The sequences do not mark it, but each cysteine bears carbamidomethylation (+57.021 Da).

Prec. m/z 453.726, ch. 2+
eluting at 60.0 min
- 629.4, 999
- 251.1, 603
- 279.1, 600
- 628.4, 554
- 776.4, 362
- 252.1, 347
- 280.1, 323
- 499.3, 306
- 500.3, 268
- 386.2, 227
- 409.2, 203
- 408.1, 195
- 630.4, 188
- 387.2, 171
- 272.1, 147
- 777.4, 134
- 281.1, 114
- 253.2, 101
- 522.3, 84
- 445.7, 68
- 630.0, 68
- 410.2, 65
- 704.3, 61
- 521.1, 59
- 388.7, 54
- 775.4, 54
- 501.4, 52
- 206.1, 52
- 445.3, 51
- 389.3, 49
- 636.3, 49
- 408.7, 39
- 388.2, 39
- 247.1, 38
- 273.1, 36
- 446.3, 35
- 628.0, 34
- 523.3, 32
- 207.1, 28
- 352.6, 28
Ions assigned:
m/z 272.1: y_2 +PR
m/z 386.2: y_3 +N
m/z 499.3: y_4 +I
m/z 628.4: y_5 +E
m/z 775.4: y_6 +F
m/z 279.1: b_2 +MF
m/z 408.1: b_3 +E
m/z 521.1: b_4 +I
m/z 251.1: a_2
m/z 704.3: a_6
Candidate peptides:
1. MFEINPR [very high]
Cleavages seen: 5 of 6
From protein: Histidine kinase/HSP90-like ATPase domain-containing protein (AB1Y20_016656, A0AB34ICA3)
Protein positions: 688-694

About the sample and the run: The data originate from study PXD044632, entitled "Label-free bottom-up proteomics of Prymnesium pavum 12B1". Source species: Prymnesium parvum. Sample details: strain: 12B1; material: lyophilized cell pellet; extract: tryptic peptides (urea/SDS lysate). Proteins were subjected to digestion with trypsin. Instrument: Orbitrap Fusion (fragmentation by CID). Expect fragment mass errors of up to 0.5 m/z.